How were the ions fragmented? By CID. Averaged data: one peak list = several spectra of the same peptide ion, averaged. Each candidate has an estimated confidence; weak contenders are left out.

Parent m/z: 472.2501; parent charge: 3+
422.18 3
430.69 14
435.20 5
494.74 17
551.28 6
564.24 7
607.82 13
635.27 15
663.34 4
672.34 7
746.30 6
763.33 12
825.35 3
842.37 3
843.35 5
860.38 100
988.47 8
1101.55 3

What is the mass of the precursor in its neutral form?
(m/z − 1.00728) × 3 = 1413.728 Da.

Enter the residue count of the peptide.
Length: 12 residues.

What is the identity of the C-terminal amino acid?
It is arginine (R).

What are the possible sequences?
{"AELLKPQAEMER": 0.99}

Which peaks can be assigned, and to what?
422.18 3 y7-NH3++
430.69 14 y7++
435.20 5 y3
494.74 17 y8++
551.28 6 y9++
564.24 7 y4
607.82 13 y10++
635.27 15 y5
663.34 4 y11-H2O++
672.34 7 y11++
746.30 6 y6-NH3
763.33 12 y6
825.35 3 unknown
842.37 3 y7-H2O
843.35 5 y7-NH3
860.38 100 y7
988.47 8 y8
1101.55 3 y9